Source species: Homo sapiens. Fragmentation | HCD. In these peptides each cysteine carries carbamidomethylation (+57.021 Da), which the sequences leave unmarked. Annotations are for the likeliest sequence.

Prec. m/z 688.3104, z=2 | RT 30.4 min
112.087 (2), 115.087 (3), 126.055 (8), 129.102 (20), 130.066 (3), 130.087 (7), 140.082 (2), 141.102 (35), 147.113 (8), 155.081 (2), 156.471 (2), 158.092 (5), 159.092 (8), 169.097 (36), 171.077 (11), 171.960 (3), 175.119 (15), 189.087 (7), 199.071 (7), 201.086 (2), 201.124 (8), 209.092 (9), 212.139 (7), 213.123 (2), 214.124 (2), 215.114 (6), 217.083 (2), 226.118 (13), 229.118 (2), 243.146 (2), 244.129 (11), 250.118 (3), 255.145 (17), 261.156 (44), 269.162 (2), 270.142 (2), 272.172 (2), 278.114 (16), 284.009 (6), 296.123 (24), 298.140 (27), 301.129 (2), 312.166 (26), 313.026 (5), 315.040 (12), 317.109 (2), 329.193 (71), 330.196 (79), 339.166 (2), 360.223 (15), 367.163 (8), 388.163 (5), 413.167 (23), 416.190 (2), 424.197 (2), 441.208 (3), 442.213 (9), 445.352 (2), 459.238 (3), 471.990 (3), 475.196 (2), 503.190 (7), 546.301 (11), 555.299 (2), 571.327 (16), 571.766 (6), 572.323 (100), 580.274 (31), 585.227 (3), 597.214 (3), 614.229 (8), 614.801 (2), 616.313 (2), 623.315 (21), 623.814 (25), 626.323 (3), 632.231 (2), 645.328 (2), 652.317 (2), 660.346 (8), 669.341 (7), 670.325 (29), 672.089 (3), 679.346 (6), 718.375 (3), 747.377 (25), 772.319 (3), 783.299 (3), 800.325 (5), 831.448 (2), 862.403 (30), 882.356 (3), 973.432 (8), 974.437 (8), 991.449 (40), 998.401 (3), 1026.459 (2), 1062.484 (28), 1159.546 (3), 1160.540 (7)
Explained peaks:
129.102: y1-H2O
130.087: y1-NH3
147.113: y1
159.092: W immonium
189.087: a2
199.071: b2-H2O
217.083: b2
243.146: y2-H2O
244.129: y2-NH3
261.156: y2
296.123: b3-H2O
298.140: internal PAE
317.109: internal DSN
360.223: y3
367.163: b4-H2O
388.163: internal SNW
413.167: internal PAED
503.190: internal DSNW
546.301: y4
571.766: y10-NH3++
580.274: y10++
660.346: y5
747.377: y6
862.403: y7
973.432: y8-H2O
974.437: y8-H2O 13C
991.449: y8
1062.484: y9
1159.546: y10
Possible sequences:
  ESPAEDSNWVNK: very strong, 99%
Elemental formula: C58H86N16O23; Explained intensity: 37%; Bond coverage: 10 of 11; Protein: Omega-hydroxyceramide transacylase (PNPLA1, Q8N8W4); Organism: Homo sapiens; Order taken from the database: E1-S2